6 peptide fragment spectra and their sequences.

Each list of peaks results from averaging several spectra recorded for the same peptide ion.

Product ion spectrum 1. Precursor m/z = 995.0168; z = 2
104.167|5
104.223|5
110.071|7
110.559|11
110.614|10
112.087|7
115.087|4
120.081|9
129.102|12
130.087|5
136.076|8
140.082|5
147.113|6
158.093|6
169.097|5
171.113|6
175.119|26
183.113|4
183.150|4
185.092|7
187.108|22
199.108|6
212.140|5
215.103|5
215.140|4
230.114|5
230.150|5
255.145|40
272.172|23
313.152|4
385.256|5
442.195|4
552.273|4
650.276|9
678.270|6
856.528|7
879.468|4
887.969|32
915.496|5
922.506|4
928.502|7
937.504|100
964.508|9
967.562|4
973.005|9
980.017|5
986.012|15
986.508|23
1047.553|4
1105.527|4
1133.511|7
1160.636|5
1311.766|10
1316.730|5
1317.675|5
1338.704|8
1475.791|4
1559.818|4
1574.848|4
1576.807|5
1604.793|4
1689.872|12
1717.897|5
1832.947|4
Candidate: DVPTNEGVLGEIALSSLPR + a sodium ion in place of a proton (+21.982 Da) (site open)
Match probability: 0.99
Runners-up: none
Protein match: Glutamate synthase [NADPH] large chain (gltB, P09831)
Fragment matches:
112.087  imm R-NH3
158.093  y(1)-NH3
171.113  internal LG
175.119  y(1)
187.108  a(2)
199.108  internal PT
215.103  b(2)
255.145  y(2)-NH3
272.172  y(2)
313.152  internal PTN
385.256  y(3)
650.276  a(6)
678.270  b(6)
856.528  y(8)
887.969  y(17)(2+)
928.502  y(18)-H2O(2+)
937.504  y(18)(2+)
967.562  y(9)-H2O
986.012  parent-H2O(2+)
986.508  parent-NH3(2+)
1105.527  a(11)
1133.511  b(11)
1311.766  y(13)
1559.818  y(15)-NH3
1576.807  a(16)
1604.793  b(16)

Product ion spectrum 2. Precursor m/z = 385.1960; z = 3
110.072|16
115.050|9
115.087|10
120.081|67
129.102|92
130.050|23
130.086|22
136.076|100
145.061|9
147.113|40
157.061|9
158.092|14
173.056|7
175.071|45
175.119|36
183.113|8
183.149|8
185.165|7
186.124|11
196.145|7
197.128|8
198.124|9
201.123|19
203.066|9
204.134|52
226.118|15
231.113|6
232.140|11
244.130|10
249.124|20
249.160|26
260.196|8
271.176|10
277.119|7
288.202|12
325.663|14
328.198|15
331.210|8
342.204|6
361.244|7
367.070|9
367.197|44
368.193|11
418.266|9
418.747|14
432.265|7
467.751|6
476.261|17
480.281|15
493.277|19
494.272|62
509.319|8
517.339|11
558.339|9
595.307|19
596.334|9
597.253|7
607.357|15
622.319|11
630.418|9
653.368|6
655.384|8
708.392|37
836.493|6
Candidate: DSN[+0.9840]KLDLYGK
Match probability: 0.99
Runners-up: none
Theoretical neutral mass: 1152.5663 Da
Protein match: Putative outer membrane porin protein NmpC (nmpC, P21420)
Fragment matches:
129.102  y(1)-H2O
130.086  y(1)-NH3
136.076  imm Y
147.113  y(1)
175.071  a(2)
186.124  y(2)-H2O
203.066  b(2)
204.134  y(2)
342.204  internal LDL
367.197  y(3)
418.747  y(7)(2+)
467.751  y(8)-NH3(2+)
476.261  y(8)(2+)
480.281  y(4)
595.307  y(5)
708.392  y(6)
836.493  y(7)

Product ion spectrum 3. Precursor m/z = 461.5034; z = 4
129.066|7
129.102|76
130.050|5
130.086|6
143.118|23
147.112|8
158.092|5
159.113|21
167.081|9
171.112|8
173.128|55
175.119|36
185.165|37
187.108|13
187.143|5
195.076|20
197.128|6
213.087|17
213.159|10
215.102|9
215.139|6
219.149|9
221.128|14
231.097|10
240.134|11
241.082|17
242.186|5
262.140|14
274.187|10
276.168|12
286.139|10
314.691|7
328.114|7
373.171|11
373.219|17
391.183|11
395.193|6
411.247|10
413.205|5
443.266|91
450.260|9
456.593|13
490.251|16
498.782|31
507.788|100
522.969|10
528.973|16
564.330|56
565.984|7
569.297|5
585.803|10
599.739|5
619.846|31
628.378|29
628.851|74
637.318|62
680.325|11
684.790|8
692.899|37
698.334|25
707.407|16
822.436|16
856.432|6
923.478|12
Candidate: EESLKEIETRPGSIVR
Match probability: 0.99
Runners-up: none
Theoretical neutral mass: 1841.9847 Da
Protein match: Small ribosomal subunit protein bS1 (rpsA, P0AG67)
Fragment matches:
158.092  y(1)-NH3
175.119  y(1)
185.165  internal IV-CO
213.159  internal IV
231.097  a(2)
241.082  b(2)-H2O
242.186  internal LK
274.187  y(2)
314.691  y(6)(2+)
328.114  b(3)-H2O
443.266  y(8)(2+)
498.782  y(9)-H2O(2+)
507.788  y(9)(2+)
528.973  y(14)(3+)
564.330  y(10)(2+)
569.297  b(5)-H2O
619.846  y(11)-H2O(2+)
628.378  y(6)
628.851  y(11)(2+)
692.899  y(12)(2+)
698.334  b(6)-H2O

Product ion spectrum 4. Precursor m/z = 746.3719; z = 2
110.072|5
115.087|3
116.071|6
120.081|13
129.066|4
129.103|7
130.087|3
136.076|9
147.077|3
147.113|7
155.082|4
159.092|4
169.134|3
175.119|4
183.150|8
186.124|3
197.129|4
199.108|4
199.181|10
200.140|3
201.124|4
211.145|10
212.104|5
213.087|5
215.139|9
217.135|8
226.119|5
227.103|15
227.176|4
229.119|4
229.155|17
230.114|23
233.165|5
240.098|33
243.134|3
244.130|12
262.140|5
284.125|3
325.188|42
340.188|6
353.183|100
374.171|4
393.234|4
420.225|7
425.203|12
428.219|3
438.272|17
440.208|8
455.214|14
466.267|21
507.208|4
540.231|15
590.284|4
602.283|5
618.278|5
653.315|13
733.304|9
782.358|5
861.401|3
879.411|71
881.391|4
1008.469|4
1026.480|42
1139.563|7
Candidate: E[-18.0106]QIIFPEIDYDK
Match probability: 0.99
Runners-up: none
Theoretical neutral mass: 1490.7293 Da
Protein match: Large ribosomal subunit protein uL5 (rplE, P62399)
Fragment matches:
120.081  imm F
129.103  y(1)-H2O
130.087  y(1)-NH3
136.076  imm Y
147.113  y(1)
199.108  internal PE-CO
199.181  internal II-CO
201.124  internal ID-CO
212.104  a(2)
215.139  internal EI-CO
227.103  internal PE
227.176  internal II
229.119  internal ID
240.098  b(2)
243.134  internal EI
244.130  y(2)-H2O
262.140  y(2)
325.188  a(3)
340.188  internal PEI
353.183  b(3)
374.171  internal FPE
425.203  y(3)
438.272  a(4)
440.208  y(7)(2+)
455.214  internal PEID
466.267  b(4)
507.208  internal IDYD
540.231  y(4)
618.278  internal PEIDY
653.315  y(5)
733.304  internal PEIDYD
782.358  y(6)
861.401  y(7)-H2O
879.411  y(7)
1008.469  y(8)-H2O
1026.480  y(8)
1139.563  y(9)

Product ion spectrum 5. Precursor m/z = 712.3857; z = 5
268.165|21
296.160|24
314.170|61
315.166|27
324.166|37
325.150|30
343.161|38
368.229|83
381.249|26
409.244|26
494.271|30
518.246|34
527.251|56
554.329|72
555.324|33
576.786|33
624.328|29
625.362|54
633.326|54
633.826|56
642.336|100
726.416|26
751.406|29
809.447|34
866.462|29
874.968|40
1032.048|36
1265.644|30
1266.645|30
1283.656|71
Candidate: ELALQSGLAHKGDVVVMVSGALVPSGTTNTASVHVL
Match probability: 0.90
Runners-up: none
Theoretical neutral mass: 3556.8923 Da
Protein match: Pyruvate kinase I (pykF, P0AD61)
Fragment matches:
296.160  b(3)-H2O
314.170  b(3)
315.166  internal VSGA
324.166  internal SVH
343.161  internal PSGT
368.229  y(3)
381.249  internal ALVP
409.244  b(4)-H2O
554.329  y(5)
555.324  y(5) isotope
624.328  b(6)-H2O
625.362  y(6)
633.326  y(13)-H2O(2+)
633.826  y(13)-NH3(2+)
642.336  b(6)
726.416  y(7)
751.406  b(15)-NH3(2+)
809.447  b(16)(2+)
866.462  b(9)-NH3
874.968  b(17)(2+)
1032.048  b(21)(2+)
1265.644  y(13)-H2O
1266.645  y(13)-NH3
1283.656  y(13)

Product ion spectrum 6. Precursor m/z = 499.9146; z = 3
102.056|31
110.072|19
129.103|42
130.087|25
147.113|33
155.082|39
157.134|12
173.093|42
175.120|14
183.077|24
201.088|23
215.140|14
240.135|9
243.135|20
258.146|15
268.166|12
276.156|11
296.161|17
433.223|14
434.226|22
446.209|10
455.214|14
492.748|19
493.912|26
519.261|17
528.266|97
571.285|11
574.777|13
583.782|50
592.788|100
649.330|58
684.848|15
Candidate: EALEAQREHGTEK
Match probability: 0.99
Runners-up: none
Theoretical neutral mass: 1496.7219 Da
Fragment matches:
102.056  a(1)
110.072  imm H
129.103  y(1)-H2O
130.087  y(1)-NH3
147.113  y(1)
173.093  a(2)
183.077  b(2)-H2O
201.088  b(2)
215.140  internal LE-CO
243.135  internal LE
258.146  y(2)-H2O
276.156  y(2)
296.161  b(3)-H2O
433.223  y(11)(3+)
434.226  y(4)
492.748  y(8)(2+)
493.912  parent-H2O(3+)
519.261  y(9)-H2O(2+)
528.266  y(9)(2+)
571.285  y(5)
583.782  y(10)-H2O(2+)
592.788  y(10)(2+)
649.330  y(11)(2+)
684.848  y(12)(2+)

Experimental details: The material is from Escherichia coli. The peptide ions were fragmented by HCD.